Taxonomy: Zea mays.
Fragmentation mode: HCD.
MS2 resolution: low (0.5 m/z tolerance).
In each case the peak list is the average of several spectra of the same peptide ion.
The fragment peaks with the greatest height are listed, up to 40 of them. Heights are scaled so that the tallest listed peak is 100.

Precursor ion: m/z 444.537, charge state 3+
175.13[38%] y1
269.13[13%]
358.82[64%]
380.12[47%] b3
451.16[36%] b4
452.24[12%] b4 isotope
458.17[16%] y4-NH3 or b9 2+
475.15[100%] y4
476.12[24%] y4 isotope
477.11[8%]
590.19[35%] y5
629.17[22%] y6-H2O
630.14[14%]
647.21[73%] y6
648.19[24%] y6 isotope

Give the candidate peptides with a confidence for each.
EHIAAYGDGNER
Conf.: 0.99

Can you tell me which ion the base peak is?
It is y4 at m/z 475.15: the last 4 residues (GNER), charge 1+.